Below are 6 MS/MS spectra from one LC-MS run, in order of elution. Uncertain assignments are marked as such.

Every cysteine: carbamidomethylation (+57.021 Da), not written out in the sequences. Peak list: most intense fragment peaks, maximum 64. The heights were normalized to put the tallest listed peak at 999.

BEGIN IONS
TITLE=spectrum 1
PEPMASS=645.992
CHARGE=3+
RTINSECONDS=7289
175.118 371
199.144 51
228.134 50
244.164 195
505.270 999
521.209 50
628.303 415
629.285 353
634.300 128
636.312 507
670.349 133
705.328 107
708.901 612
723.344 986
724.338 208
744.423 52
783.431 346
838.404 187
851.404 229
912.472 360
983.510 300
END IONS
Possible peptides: {"EVDRGIIEATQSMGATTR at M+1": "99%"}
Fragment ions:
- 175.118: y1
- 505.270: y5
- 636.312: y6
- 670.349: b6
- 705.328: y7-H2O
- 723.344: y7
- 783.431: b7
- 851.404: y8
- 912.472: b8
- 983.510: b9

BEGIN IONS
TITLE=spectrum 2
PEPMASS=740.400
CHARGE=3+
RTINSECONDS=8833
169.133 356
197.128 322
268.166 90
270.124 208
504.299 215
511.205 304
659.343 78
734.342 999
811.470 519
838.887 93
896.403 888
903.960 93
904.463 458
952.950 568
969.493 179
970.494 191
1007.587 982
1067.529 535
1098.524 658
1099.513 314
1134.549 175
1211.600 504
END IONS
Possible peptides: {"ISHPSYLNGELPVAPSAIQPK at M+1": "55%", "none of these": "45%"}
Fragment ions:
- 268.166: internal-PVA
- 504.299: y10++
- 811.470: y8
- 969.493: b9
- 970.494: b9 isotope
- 1007.587: y10
- 1098.524: b10
- 1211.600: b11

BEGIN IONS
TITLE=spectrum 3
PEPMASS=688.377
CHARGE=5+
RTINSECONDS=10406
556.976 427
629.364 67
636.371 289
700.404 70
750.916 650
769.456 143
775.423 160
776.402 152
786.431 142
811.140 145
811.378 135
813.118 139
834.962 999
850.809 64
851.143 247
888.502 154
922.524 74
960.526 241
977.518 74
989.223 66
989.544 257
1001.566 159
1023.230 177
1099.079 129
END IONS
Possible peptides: {"IAGETSNTLLLKLEGNNPAGSVKDRPALSMIAR at M+1": "80%", "none of these": "20%"}
Fragment ions:
- 556.976: y16+++
- 629.364: y11++
- 750.916: y14++
- 775.423: y22+++
- 786.431: y15++
- 813.118: y23+++
- 834.962: y16++
- 850.809: y24+++
- 851.143: y24+++ isotope
- 888.502: y25+++
- 977.518: y19++
- 989.223: y28+++

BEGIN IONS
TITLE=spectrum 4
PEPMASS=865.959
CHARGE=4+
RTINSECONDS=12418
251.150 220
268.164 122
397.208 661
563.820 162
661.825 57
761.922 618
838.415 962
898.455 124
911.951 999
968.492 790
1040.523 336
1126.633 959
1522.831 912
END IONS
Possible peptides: {"HLGTVGGRFDPQGPAGQFIPGLEPLEGEIVIEK at M+3": "60%", "none of these": "40%"}
Fragment ions:
- 251.150: b2
- 268.164: internal-IPG
- 397.208: internal-PGLE
- 563.820: y10++
- 761.922: y14++
- 838.415: b17++
- 911.951: b18++
- 968.492: b19++
- 1040.523: b10
- 1126.633: y10
- 1522.831: y14

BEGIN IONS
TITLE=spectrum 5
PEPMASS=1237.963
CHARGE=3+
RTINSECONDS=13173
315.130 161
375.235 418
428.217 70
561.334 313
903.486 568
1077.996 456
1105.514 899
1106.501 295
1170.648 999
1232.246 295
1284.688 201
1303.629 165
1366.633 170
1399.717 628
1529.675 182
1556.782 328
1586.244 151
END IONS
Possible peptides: {"ATDLSPETVHLYLQESAVENIDNPAVNEVSVSLR at M+2": "60%", "none of these": "40%"}
Fragment ions:
- 375.235: y3
- 561.334: y5
- 903.486: y8
- 1170.648: y11
- 1284.688: y12
- 1399.717: y13

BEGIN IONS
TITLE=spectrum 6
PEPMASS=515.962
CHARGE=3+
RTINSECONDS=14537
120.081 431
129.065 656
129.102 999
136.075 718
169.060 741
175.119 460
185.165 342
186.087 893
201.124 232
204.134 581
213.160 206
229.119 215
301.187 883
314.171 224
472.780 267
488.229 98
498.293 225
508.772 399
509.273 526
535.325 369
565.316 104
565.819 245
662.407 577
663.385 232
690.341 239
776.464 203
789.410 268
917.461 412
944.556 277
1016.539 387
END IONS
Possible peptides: {"SSAELLPALQAFIGK at M+1": "90%"}
Fragment ions:
- 120.081: immonium F
- 129.102: y1-H2O
- 204.134: y2
- 472.780: y9++
- 488.229: b5
- 535.325: y5
- 663.385: y6
- 776.464: y7
- 944.556: y9

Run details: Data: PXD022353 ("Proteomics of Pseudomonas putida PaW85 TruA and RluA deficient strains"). The biological source of the sample is Pseudomonas putida KT2440. The digest was prepared with trypsin. MS/MS acquired on LTQ Orbitrap XL.